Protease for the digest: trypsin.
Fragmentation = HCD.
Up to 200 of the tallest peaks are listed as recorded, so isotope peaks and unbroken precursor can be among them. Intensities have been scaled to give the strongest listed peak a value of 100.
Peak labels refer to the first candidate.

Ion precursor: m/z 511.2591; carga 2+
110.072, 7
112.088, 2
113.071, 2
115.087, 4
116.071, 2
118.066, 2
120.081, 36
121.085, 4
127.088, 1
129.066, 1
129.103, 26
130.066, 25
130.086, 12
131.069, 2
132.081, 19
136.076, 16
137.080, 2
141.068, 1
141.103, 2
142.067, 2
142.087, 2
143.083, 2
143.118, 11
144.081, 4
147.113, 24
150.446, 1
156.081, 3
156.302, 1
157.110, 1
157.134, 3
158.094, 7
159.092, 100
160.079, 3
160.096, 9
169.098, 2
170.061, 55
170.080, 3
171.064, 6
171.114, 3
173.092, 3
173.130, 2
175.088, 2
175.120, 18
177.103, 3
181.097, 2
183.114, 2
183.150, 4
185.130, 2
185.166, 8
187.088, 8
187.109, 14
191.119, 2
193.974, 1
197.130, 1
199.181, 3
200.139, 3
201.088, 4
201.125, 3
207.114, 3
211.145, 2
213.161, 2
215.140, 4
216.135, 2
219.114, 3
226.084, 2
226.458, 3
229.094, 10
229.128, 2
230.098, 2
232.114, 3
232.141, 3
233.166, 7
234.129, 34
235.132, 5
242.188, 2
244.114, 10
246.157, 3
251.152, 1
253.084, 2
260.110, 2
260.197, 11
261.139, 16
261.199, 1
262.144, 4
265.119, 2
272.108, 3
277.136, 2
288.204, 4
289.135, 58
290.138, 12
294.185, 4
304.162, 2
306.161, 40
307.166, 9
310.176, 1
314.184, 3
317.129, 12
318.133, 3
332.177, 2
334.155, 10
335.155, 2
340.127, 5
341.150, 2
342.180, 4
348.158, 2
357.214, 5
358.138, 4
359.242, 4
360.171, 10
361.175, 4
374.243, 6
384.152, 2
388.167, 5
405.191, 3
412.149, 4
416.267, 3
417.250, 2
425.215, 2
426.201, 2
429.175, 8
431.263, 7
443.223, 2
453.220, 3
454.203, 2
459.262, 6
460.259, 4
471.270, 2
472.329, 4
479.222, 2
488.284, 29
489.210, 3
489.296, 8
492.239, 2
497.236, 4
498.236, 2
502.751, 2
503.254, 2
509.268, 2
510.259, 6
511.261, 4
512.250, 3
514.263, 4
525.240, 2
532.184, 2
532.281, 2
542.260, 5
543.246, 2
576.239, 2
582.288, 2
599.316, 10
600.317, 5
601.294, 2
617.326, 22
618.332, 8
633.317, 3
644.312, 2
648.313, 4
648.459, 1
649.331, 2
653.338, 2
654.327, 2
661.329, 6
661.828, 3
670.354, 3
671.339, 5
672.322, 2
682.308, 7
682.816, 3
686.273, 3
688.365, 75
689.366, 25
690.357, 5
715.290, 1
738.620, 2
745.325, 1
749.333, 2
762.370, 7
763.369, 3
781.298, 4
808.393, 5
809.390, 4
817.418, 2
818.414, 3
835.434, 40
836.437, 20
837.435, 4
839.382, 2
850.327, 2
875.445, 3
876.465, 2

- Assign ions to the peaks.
  147.113 [y1], 260.197 [y2], 374.243 [y3], 431.263 [y4], 216.135 [y4 2+], 488.284 [y5], 617.326 [y6], 688.365 [y7], 835.434 [y8], 334.155 [b2], 405.191 [b3], 129.103 [y1-H2O], 130.086 [y1-NH3], 242.188 [y2-H2O], 357.214 [y3-NH3], 599.316 [y6-H2O], 670.354 [y7-H2O], 671.339 [y7-NH3], 817.418 [y8-H2O], 818.414 [y8-NH3], 306.161 [a2], 502.751 [precursor-NH3 2+], 511.261 [precursor 2+], 173.092 [int(AE-CO)], 191.119 [int(FA-CO)], 201.088 [int(AE)], 219.114 [int(FA)], 229.094 [int(GGN)], 342.180 [int(GGNL)], 348.158 [int(FAE)], 358.138 [int(EGGN)], 120.081 [F immonium], 159.092 [W immonium], 121.085 [F immonium 13C], 160.096 [W immonium 13C], 230.098 [int(GGN) 13C], 261.199 [y2 13C], 307.166 [a2 13C], 503.254 [precursor-NH3 2+ 13C], 600.317 [y6-H2O 13C], 618.332 [y6 13C], 689.366 [y7 13C], 836.437 [y8 13C], 837.435 [y8 13C2]

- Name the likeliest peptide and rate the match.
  {"WFAEGGNLK": "high, 99%"}

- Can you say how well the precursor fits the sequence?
  theoretical_mz=511.2587; error=+0.7 ppm.

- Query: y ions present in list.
  y1, y2, y3, y4, y5, y6, y7 and y8.

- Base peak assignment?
  The ion W immonium gives the peak at m/z 159.092; it corresponds to the immonium ion of tryptophan.